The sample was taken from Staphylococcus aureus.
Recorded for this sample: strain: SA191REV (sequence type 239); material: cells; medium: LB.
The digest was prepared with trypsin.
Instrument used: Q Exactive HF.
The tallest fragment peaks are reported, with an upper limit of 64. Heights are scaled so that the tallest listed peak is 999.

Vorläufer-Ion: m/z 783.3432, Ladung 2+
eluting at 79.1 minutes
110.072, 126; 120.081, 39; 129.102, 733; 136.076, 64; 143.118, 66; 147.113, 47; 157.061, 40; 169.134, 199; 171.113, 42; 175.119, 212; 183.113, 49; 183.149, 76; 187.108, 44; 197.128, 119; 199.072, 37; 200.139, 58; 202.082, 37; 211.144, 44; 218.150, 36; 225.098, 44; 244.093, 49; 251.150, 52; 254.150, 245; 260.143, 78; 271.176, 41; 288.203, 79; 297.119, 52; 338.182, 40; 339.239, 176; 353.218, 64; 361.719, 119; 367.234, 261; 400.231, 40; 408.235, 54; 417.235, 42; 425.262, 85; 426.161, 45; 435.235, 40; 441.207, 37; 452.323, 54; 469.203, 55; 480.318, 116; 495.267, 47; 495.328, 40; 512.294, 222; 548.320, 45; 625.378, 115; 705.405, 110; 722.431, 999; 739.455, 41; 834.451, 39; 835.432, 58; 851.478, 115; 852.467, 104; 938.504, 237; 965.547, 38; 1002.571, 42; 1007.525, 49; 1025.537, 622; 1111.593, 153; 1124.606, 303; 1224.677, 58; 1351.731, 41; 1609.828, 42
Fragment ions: y1 (147.113), y2 (218.150), y1-H2O (129.102), y2-H2O (200.139), b3-H2O (297.119), b4-H2O (426.161)
Assignment: EANEMMVDALEDAK
Estimated probability: 0.60